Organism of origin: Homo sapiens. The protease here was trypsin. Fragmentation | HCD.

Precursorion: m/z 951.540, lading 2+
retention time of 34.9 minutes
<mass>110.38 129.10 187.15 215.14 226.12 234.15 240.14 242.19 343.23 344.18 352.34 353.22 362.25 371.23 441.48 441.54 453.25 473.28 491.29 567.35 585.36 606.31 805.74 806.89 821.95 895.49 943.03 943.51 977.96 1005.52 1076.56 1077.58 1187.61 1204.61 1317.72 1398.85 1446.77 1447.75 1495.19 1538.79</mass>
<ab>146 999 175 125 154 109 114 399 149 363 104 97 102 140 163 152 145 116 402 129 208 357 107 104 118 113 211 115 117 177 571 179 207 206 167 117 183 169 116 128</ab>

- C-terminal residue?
  K = lysine.

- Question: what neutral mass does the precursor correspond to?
  Applying (m/z − 1.00728) × 2 yields 1901.065 Da.

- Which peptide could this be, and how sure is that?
  * LKTIEIQATNALDEKSK 99%

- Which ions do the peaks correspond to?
  m/z 129.10: y1-H2O
m/z 187.15: TI-CO internal
m/z 215.14: TI internal
m/z 234.15: y2
m/z 242.19: b2
m/z 343.23: b3
m/z 344.18: TIE internal
m/z 362.25: y3
m/z 473.28: y4-H2O
m/z 491.29: y4
m/z 567.35: b5-H2O
m/z 585.36: b5
m/z 606.31: y5
m/z 821.95: y15-H2O^2
m/z 943.03: precursor-NH3^2
m/z 1005.52: y9
m/z 1076.56: y10
m/z 1187.61: y11-NH3
m/z 1204.61: y11
m/z 1317.72: y12
m/z 1446.77: y13

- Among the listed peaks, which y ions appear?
  y2, y3, y4, y5, y9, y10, y11, y12 and y13.